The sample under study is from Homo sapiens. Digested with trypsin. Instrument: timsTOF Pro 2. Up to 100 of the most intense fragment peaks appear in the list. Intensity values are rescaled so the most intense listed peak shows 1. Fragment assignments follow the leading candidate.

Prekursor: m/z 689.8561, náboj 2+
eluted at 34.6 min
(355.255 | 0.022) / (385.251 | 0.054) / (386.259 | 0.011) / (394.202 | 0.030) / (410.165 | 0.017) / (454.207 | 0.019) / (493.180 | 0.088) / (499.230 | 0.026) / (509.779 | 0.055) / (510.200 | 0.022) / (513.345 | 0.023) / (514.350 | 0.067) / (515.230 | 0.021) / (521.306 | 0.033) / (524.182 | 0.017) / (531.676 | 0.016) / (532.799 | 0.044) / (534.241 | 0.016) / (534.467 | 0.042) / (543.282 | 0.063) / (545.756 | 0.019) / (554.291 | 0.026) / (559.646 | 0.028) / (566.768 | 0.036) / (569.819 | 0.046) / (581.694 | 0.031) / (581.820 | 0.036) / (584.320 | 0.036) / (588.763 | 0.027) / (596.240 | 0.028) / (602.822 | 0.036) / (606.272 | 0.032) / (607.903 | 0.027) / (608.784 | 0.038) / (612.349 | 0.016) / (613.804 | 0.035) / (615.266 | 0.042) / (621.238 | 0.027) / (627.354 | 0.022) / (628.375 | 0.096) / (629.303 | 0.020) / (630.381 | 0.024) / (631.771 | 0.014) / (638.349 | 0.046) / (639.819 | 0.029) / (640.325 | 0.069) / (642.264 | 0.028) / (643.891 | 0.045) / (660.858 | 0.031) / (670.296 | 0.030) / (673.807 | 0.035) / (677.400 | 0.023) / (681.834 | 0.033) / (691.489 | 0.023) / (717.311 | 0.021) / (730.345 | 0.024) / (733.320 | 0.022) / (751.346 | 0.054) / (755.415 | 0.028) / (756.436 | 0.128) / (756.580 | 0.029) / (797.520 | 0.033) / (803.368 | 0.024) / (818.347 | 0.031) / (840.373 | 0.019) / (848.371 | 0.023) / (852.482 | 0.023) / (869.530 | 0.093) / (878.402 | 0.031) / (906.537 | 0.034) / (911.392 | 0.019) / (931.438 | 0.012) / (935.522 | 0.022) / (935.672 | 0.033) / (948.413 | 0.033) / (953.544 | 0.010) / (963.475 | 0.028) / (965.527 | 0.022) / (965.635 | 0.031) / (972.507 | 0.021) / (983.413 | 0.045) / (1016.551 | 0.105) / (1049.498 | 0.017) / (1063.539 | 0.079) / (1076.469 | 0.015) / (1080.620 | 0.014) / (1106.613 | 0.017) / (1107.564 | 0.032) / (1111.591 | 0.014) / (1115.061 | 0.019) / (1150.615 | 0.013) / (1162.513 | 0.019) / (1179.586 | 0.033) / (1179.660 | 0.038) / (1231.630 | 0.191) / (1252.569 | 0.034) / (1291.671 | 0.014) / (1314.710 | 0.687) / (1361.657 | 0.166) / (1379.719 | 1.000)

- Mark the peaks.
  y3 = 385.251, y4 = 513.345, y5 = 628.375, y6 = 756.436, y7 = 869.530, y8 = 1016.551, y10 = 1231.630, b4 = 510.200, b6 = 751.346, y7-NH3 = 852.482, b4-NH3 = 493.180, b6-H2O = 733.320, b7-H2O = 848.371

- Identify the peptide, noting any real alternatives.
  FSQM[+15.9949]LQDKPLR (very strong)

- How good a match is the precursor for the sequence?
  Since the calculated m/z is 689.8610, the error works out to -7.1 ppm.

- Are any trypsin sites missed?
  None present.

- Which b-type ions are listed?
  b4 and b6.

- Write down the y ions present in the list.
  y3, y4, y5, y6, y7, y8 and y10.